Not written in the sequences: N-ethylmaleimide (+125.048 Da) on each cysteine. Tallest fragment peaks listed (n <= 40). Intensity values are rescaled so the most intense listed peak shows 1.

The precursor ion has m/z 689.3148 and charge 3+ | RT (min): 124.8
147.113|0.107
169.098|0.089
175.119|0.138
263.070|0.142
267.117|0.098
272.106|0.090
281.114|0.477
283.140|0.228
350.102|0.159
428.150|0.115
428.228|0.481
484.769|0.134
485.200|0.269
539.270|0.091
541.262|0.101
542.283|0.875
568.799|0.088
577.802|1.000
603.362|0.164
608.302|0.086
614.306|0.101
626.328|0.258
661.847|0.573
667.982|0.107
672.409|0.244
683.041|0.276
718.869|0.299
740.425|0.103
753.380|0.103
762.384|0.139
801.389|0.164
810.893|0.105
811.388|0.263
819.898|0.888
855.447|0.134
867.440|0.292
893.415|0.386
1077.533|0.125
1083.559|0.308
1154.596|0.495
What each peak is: y2 (281.114), y3 (428.150), b5 (603.362), b6 (740.425), b7 (855.447), b7^2+ (428.228), b8^2+ (484.769), b9 (1083.559), b9^2+ (542.283), b10 (1154.596), b10^2+ (577.802), b11^2+ (626.328), b12^2+ (661.847), b13^2+ (718.869), b14^2+ (762.384), b15^2+ (819.898), b16^2+ (893.415), b10-H2O^2+ (568.799), b14-H2O^2+ (753.380), b15-H2O^2+ (810.893), b15-NH3^2+ (811.388), parent-CH4SO^3+ (667.982), int. AP (169.098), int. DM[Oxidation] (263.070), int. PAN (283.140), int. SDM[Oxidation] (350.102), int. PANSD (485.200)
Ranked matches: {"RLIGYHDLDAPANSDM[Oxidation]FD": "very strong, 99%"}
Molecular formula: C89H132N24O31S; Calculated monoisotopic mass: 2064.9211 Da; Share of listed intensity explained: 81%; Cleavages seen: 12 of 17; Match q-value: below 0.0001; Source protein: Serrate RNA effector molecule homolog (Ars2, Q9V9K7); Protein positions: 926-943; Taxon: Drosophila melanogaster

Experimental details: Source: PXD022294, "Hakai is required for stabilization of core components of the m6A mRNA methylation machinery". This sample is of Drosophila melanogaster origin. Sample details: strain: S2R+; material: cells; genotype: control knockdown (lacZ dsRNA). The enzyme used for digestion was trypsin. Mass spectrometer: Q Exactive Plus. Fragmentation method: HCD.